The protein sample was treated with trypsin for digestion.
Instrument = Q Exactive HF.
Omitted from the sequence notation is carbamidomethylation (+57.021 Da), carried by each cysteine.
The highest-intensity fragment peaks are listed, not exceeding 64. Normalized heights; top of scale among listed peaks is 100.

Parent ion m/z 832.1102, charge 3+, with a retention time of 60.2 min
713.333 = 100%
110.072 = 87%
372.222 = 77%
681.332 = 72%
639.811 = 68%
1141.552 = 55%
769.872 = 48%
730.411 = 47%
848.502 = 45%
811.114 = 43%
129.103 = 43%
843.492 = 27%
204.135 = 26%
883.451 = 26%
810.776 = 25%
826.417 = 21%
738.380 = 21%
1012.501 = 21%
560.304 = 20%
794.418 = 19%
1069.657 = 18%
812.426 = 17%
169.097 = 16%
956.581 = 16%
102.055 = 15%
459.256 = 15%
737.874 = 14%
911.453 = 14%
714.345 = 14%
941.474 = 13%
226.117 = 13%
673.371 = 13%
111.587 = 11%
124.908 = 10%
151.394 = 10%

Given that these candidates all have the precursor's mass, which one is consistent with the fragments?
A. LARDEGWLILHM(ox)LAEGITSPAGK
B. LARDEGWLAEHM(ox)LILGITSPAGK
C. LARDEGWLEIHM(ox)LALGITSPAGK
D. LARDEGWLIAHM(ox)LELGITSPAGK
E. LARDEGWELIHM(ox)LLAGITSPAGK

B, peptide LARDEGWLAEHM(ox)LILGITSPAGK. The number of matched b and y ions is 7 for A, 16 for B, 9 for C, 9 for D and 6 for E.

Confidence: 99%
Fragment annotation:
* 102.055 = imm E
* 110.072 = imm H
* 129.103 = y1-18
* 169.097 = int(PA)
* 204.135 = y2
* 226.117 = int(PAG)
* 372.222 = y4
* 459.256 = y5
* 560.304 = y6
* 639.811 = b11(2+)
* 713.333 = b12(2+)
* 730.411 = y8
* 769.872 = b13(2+)
* 810.776 = prec-64(3+)
* 811.114 = prec-64(3+)+i
* 826.417 = b14(2+)
* 843.492 = y9
* 911.453 = b16(2+)
* 941.474 = b8
* 956.581 = y10
* 1012.501 = b9
* 1069.657 = y11
* 1141.552 = b10